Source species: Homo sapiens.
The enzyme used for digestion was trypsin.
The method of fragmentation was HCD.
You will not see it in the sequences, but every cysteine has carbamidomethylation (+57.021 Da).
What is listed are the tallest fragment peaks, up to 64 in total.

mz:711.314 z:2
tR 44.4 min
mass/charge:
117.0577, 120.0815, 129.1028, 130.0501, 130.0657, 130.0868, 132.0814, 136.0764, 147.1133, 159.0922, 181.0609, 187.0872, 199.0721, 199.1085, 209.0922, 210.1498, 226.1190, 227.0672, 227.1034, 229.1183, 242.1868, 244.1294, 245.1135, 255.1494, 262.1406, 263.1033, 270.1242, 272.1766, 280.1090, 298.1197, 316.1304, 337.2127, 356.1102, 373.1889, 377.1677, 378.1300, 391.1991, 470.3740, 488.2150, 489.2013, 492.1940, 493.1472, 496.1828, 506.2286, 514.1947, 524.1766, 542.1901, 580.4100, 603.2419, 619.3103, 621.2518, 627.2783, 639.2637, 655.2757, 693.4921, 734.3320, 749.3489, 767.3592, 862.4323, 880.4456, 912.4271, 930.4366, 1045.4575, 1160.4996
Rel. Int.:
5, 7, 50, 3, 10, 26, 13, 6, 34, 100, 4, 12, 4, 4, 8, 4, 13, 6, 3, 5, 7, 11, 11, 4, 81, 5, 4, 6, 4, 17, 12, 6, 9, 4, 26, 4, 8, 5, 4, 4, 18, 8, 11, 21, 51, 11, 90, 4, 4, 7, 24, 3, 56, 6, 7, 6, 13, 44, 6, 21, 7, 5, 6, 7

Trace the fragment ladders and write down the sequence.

With m/z 711.314 and charge 2+, the precursor has a neutral mass of 1420.613 Da.

We read the y series from the C-terminus, starting from water plus a proton (19.018):
y1 147.1133: +128.0955 = K
y2 262.1406: +115.0273 = D
y3 377.1677: +115.0271 = D
y4 492.1940: +115.0263 = D
y5 639.2637: +147.0697 = F
y6 767.3592: +128.0955 = K
y7 880.4456: +113.0864 = L/I
Spacing between the final y ion and MH+: 541.18 = a stretch that the mass alone does not identify

For the b series, read from the N-terminus and start from a proton (1.007):
b? 227.0672: +226.0599 = a stretch that the mass alone does not identify
b? 356.1102: +129.0430 = E
b? 542.1901: +186.0799 = W
b? 655.2757: +113.0856 = L/I
b? 930.4366: +275.1609 = a gap (could be F + K, in either order)
b? 1045.4575: +115.0209 = D
b? 1160.4996: +115.0421 = D
(MH+ - H2O) less the final b ion: 243.11 = a gap (could be D + K, or G + W, in either order)

So far the sequence reads [gap 226.0599]EWLKFDDDK, with masses in place of the unread parts. L = Leu or Ile.

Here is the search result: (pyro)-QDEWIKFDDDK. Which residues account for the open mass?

(pyro)-QD weighs 226.059, for the gap of 226.0599.
The whole peptide comes to 1420.615 Da, against 1420.613 measured.

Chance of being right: 0.99
Assigned peaks: immonium F (120.0815), y1-H2O (129.1028), y1-NH3 (130.0868), y1 (147.1133), immonium W (159.0922), a2 (199.0721), b2 (227.0672), internal IK (242.1868), y2-H2O (244.1294), y2-NH3 (245.1135), y2 (262.1406), internal FD (263.1033), internal EW-H2O (298.1197), internal EW (316.1304), b3 (356.1102), y3 (377.1677), internal FDD (378.1300), internal KFD (391.1991), y4 (492.1940), internal KFDD (506.2286), a4 (514.1947), b4-H2O (524.1766), b4 (542.1901), y5-H2O (621.2518), a5 (627.2783), y5 (639.2637), b5 (655.2757), y6-H2O (749.3489), y6 (767.3592), y7-H2O (862.4323), y7 (880.4456), b7-H2O (912.4271), b7 (930.4366), b8 (1045.4575), b9 (1160.4996)